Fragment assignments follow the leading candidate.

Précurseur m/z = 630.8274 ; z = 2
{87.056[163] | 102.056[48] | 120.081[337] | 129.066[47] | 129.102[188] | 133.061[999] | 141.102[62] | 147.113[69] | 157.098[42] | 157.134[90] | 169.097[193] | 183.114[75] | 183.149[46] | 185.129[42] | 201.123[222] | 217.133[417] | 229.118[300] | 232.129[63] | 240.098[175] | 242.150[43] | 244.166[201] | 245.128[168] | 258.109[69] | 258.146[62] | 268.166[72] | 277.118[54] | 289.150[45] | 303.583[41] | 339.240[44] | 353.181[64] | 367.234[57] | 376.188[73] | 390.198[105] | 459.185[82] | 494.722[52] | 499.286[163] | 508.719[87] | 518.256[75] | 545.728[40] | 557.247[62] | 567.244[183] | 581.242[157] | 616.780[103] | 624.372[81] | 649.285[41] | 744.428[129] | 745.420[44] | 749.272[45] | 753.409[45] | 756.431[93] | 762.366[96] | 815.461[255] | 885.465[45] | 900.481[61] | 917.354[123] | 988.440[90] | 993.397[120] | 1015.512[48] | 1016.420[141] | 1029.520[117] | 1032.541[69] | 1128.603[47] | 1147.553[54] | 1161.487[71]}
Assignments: y1 at 133.061, Imm-F at 120.081, b2 at 229.118, a2 at 201.123, y5 at 499.286, Imm-N at 87.056, b9 at 1029.520, b6 at 762.366, y7 at 756.431, b3 at 376.188, internal PLG at 268.166, y9 at 1032.541, y2 at 232.129, internal PLGV at 367.234, y10 at 1147.553, y9-NH3 at 1015.512, Imm-E at 102.056, b10 at 1128.603, y8 at 885.465, y3 at 289.150
Call: IDFEKEPLGVN, probability 99%
Mods: none
Chemical formula: C57H89N13O19
Monoisotopic mass: 1259.6398 Da
Bond coverage: 8 of 10
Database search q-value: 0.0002
From protein: Cytoplasmic aconitate hydratase (ACO1, Q0VCU1)
Termini: one end was not made by the enzyme
Order not shown by the fragments: K5-E6, P7-L8

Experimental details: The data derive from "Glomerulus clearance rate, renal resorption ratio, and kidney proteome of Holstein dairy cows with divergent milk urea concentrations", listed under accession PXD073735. The sample comes from Bos taurus. Sample conditions: strain: German Holstein; material: kidney cortex and medulla; medium: total mixed ration, 15% crude protein. The digest was prepared with trypsin. The experiment used Q Exactive HF as its mass spectrometer.